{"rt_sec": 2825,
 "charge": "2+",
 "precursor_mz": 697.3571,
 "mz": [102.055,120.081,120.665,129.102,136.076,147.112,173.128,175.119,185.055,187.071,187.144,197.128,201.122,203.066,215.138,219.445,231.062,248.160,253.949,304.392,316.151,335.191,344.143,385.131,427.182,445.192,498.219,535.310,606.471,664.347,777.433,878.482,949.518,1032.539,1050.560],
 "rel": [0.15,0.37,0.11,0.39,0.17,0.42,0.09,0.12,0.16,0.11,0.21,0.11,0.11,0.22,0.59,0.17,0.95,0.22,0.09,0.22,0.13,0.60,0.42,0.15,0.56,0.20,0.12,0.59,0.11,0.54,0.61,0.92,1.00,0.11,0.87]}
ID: DDLTATIESLSTK (confidence 99%)
Modified residues: none | Molecular formula: C58H100N14O25 | Calculated mass: 1392.6984 Da | Mass error: +0.9 ppm | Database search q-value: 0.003 | Protein match: Uncharacterized protein (PCOR1329_LOCUS79978, A0ABN9XYE4) | Location: 460-472
Assigned peaks: 949.518 is y9, 231.062 is b2, 878.482 is y8, 1050.560 is y10, 777.433 is y7, 335.191 is y3, 215.138 is int LT, 535.310 is y5, 427.182 is b4-18, 664.347 is y6, 147.112 is y1, 344.143 is b3, 129.102 is y1-18, 203.066 is a2, 248.160 is y2, 187.144 is int LT-28, 445.192 is b4, 102.055 is E immonium, 316.151 is a3, 498.219 is b5-18, 201.122 is int SL, 197.128 is int LT-18, 173.128 is int SL-28

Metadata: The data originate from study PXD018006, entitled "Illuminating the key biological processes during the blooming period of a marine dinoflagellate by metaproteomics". Sample source (organism): Prorocentrum donghaiense. Experimental condition: material: cells (field phytoplankton); setting: coastal sea, dinoflagellate bloom area; extract: tryptic peptides, high-pH reversed-phase fraction. The digestion used trypsin. MS/MS on Q Exactive HF, fragmentation by HCD.